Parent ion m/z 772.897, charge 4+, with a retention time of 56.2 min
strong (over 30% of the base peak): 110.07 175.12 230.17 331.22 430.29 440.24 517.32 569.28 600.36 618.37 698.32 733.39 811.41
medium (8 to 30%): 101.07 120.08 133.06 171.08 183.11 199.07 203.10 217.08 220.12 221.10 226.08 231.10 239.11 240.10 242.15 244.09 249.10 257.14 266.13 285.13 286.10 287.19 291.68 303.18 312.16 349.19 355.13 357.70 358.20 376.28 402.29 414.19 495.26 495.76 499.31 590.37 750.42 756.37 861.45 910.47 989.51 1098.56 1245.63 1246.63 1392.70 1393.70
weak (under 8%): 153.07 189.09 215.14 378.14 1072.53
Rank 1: [TMT6plex]-TVSTDQQVTELQHFFSTVLEEHQR
Assignment confidence: confident, 99%
Chemical formula: C132[13C]4H211N36[15N]O45; Explained intensity: 78%; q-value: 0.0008; Protein: Aminopeptidase (Lvrn, E9QJR0); Position in protein: 936-959; Precursor neutral mass: 3087.559 Da; Residues whose order the peaks leave open: V8-H13, S16-T17
What each peak is: y1 at 175.12, y2 at 303.18, y3 at 440.24, y4 at 569.28, y5 at 698.32, y6 at 811.41, y7 at 910.47, y9 at 1098.56, y10 at 1245.63, y11 at 1392.70, b1 at 331.22, b2 at 430.29, b3 at 517.32, b4 at 618.37, b5 at 733.39, b6 at 861.45, b7 at 989.51, b22^2 at 1393.70, y12-18^2 at 756.37, b3-18 at 499.31, b4-18 at 600.36, a2 at 402.29, a4 at 590.37, internal ST-18 at 171.08, internal ST at 189.09, internal TD-18 at 199.07, internal TE-28 at 203.10, internal TD at 217.08, internal TE at 231.10, internal LQ at 242.15, internal DQ at 244.09, internal HF-28 at 257.14, internal QH at 266.13, internal HF at 285.13, Q immonium at 101.07, H immonium at 110.07, F immonium at 120.08, cleaved tag at 230.17, y10+i at 1246.63

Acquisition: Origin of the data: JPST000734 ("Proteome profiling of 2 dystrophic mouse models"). The sample was prepared from Mus musculus. Conditions of this sample: strain: C57BL/6 background; material: tibialis anterior muscle; health: mixed: healthy and Duchenne muscular dystrophy models; time: 80 weeks of age; multiplexed genotypes: wild type, mdx, mdx52 (3 mice each); fraction: IEF fraction 66. Proteins were subjected to digestion with trypsin. Instrument and fragmentation method: Q Exactive, HCD.